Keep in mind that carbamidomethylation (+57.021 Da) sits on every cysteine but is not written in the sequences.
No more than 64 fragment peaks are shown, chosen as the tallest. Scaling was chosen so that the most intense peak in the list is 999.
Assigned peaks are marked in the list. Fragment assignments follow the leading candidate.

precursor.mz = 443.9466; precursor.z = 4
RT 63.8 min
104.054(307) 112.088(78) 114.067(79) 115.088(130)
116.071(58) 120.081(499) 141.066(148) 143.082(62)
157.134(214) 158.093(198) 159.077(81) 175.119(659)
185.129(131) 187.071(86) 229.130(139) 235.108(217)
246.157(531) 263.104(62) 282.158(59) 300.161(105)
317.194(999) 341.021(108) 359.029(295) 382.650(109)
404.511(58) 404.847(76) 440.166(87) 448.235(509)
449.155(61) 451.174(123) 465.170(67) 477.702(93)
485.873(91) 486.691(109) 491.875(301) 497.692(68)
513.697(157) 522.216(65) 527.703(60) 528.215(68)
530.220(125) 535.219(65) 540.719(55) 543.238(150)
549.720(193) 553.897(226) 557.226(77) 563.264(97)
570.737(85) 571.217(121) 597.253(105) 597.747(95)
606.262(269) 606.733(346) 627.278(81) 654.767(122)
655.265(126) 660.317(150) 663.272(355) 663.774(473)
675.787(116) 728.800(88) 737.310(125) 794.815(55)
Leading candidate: not identified
Precursor neutral mass: 1771.757 Da

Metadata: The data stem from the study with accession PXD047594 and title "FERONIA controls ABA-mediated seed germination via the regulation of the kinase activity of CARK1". The sample analysed here came from Arabidopsis thaliana. Recorded for this sample: material: immunoprecipitated protein; extract: immunoprecipitation, tryptic digest. Digestion enzyme: trypsin. Measured on Q Exactive HF (HCD).